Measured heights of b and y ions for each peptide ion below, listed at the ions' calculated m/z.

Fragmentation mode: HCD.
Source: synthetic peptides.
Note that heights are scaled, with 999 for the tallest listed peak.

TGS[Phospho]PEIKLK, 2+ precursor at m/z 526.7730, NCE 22
147.113/270 y1
159.076/200 b2
260.197/250 y2
326.075/689 b3
364.239/290 y6++
388.292/370 y3
447.738/430 y7++
476.249/140 y8++
501.376/190 y4
552.170/170 b5
630.419/60 y5
665.254/180 b6
727.471/999 y6
793.349/80 b7
894.470/70 y7
906.433/160 b8
951.491/20 y8

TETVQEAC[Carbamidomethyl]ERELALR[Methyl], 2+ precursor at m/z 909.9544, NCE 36
189.135/999 y1
231.098/729 b2
332.145/509 b3
373.256/80 y3
431.214/60 b4
486.340/200 y4
566.301/599 y9++
615.382/90 y5
630.822/80 y10++
694.851/50 y11++
744.385/70 y12++
794.909/599 y13++
1333.569/90 b11
1630.774/170 b14

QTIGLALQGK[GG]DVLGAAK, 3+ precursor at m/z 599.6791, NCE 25
147.113/80 y1
218.150/80 y2
230.114/150 b2
289.187/40 y3
343.198/40 b3
346.208/170 y4
458.267/50 y8++
459.293/140 y5
486.777/260 y9++
550.807/220 y10++
558.361/90 y6
584.340/50 b6
607.349/410 y11++
642.867/959 y12++
673.388/280 y7
699.409/230 y13++
727.920/999 y14++
784.462/490 y15++
834.986/110 y16++
915.526/50 y8
972.547/430 y9
1100.606/140 y10

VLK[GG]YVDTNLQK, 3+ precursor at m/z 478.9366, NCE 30
147.113/180 y1
213.160/320 b2
228.152/50 b3++
275.171/170 y2
302.177/40 y5++
388.255/150 y3
455.298/160 b3
502.298/200 y4
603.346/430 y5
611.825/230 y9++
618.361/250 b4
668.367/40 y10++
718.373/999 y6
817.441/350 y7
980.505/320 y8

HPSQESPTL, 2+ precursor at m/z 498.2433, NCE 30
132.102/340 y1
233.150/110 y2
235.119/599 b2
290.130/30 b5++
322.151/20 b3
330.202/529 y3
333.646/130 b6++
382.172/40 b7++
417.234/50 y4
432.696/90 b8++
450.210/70 b4
579.252/270 b5
666.284/999 b6
763.337/20 b7
864.385/320 b8

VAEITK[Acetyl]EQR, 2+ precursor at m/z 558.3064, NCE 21
171.113/609 b2
175.119/120 y1
300.155/719 b3
303.178/150 y2
352.190/90 y5++
408.732/110 y6++
413.239/290 b4
432.220/270 y3
473.254/519 y7++
508.772/290 y8++
514.287/100 b5
602.326/330 y4
684.393/60 b6
703.373/999 y5
813.435/40 b7
816.457/480 y6
941.494/40 b8
945.500/480 y7
1016.537/130 y8

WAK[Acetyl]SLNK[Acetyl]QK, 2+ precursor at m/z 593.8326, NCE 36
147.113/100 y1
258.124/160 b2
275.171/130 y2
428.229/340 b3
445.277/380 y3
465.274/60 y7++
515.261/20 b4
559.320/430 y4
628.345/20 b5
672.404/320 y5
759.436/999 y6
929.541/509 y7
1000.579/519 y8

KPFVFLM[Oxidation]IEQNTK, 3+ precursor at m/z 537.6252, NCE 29
147.113/70 y1
226.155/50 b2
248.160/60 y2
310.184/20 b5++
362.203/110 y3
366.698/60 y6++
366.726/80 b6++
373.223/50 b3
440.243/320 b7++
472.292/170 b4
490.262/280 y4
496.758/90 y8++
561.307/10 b9++
570.292/30 y9++
619.305/539 y5
619.360/370 b5
732.389/999 y6
741.887/20 y12++
992.564/40 b8